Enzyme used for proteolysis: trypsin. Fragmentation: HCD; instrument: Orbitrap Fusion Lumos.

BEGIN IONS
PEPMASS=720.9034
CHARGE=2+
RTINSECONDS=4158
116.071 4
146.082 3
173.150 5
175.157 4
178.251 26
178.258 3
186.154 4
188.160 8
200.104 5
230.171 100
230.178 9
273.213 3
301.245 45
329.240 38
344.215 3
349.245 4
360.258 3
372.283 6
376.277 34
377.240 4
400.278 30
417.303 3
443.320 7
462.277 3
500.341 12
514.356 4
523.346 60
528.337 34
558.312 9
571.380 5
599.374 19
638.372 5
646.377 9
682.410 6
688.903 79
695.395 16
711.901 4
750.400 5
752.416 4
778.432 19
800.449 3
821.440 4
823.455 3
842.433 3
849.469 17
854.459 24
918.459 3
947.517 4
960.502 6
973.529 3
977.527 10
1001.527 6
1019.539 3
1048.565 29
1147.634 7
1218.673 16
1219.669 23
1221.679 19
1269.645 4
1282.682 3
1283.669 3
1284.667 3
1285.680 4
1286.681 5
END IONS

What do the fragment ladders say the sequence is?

The precursor appears at m/z 720.9034 with charge 2+; its neutral mass is 1439.792 Da.

y ions: C-terminus first, starting mass water plus a proton (19.018):
y1 376.277: +357.259 = K(+229.16)
y2 523.346: +147.069 = F
y3 638.372: +115.026 = D
y4 695.395: +57.023 = G
y5 842.433: +147.038 = M(+15.99)
Intact peptide (MH+) less the final y ion: 598.37 = a gap, not read here

Reading the b ions from the N-terminus, with a proton (1.007) as the start:
b1 329.240: +328.233 = V with the terminal +229.16
b2 400.278: +71.038 = A
b3 528.337: +128.059 = Q
b4 599.374: +71.037 = A
b(n) 918.459: +319.085 = a gap, not read here
Remainder from the last b ion to MH+ minus water: 504.33 = a gap, perhaps F + K(+229.16)

With a calculated mass of 1439.785 Da, (tmt)-VAQAM(ox)GDFK(tmt) is the matched peptide.

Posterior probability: 0.99
Assigned peaks: cleaved tag at 230.171 | a1 at 301.245 | b1 at 329.240 | a2 at 372.283 | y1 at 376.277 | b2 at 400.278 | a3 at 500.341 | y2 at 523.346 | b3 at 528.337 | a4 at 571.380 | b4 at 599.374 | y3 at 638.372 | b5-CH4SO at 682.410 | precursor-CH4SO 2+ at 688.903 | y4 at 695.395 | precursor-H2O 2+ at 711.901 | y5-CH4SO at 778.432 | y5 at 842.433 | y6-CH4SO at 849.469 | b7-CH4SO at 854.459 | b7 at 918.459 | y7-CH4SO at 977.527 | b8-CH4SO at 1001.527 | y8-CH4SO at 1048.565